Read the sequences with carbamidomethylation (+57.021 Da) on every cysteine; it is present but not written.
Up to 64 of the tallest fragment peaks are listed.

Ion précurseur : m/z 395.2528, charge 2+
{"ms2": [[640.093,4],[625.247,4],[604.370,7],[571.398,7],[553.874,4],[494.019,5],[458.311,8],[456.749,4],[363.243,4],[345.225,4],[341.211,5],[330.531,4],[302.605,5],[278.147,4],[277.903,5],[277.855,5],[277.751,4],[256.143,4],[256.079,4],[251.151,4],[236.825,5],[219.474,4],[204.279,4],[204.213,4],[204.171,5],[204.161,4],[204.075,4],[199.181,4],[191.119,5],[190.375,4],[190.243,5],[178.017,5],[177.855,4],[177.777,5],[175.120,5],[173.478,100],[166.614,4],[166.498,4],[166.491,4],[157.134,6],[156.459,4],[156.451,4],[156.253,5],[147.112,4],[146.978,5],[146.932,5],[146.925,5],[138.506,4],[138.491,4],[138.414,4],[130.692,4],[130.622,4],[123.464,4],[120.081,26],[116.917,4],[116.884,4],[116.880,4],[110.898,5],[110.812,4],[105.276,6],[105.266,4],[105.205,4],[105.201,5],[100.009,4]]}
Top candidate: FALLLGR
Est. probability: 0.90
Modified residues: none | Elemental formula: C38H64N10O8 | Theoretical neutral mass: 788.4909 Da | Mass error: +0.2 ppm | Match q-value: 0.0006 | Neutral mass: 788.491 Da
Peak annotations:
- immonium F, 120.08
- y4, 458.31
- y5, 571.40
- a2, 191.12
- y1, 175.12
- y3, 345.23

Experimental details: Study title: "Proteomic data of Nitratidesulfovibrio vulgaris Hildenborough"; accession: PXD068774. The sample under study is from Nitratidesulfovibrio vulgaris str. Hildenborough. The study examines how the sulfonamide antibiotic sulfamethoxazole (SMX) affects the physiology and proteome of the sulfate-reducing bacterium Nitratidesulfovibrio vulgaris Hildenborough, which transforms SMX anaerobically. Triplicate cultures grown on hydrogen plus acetate with sulfate, with or without 100 µM SMX, and SMX cultures grown with lactate and sulfate were harvested in stationary phase for label-free shotgun proteomics. The protease used was trypsin. The instrument was Orbitrap Fusion, and the fragmentation method was HCD.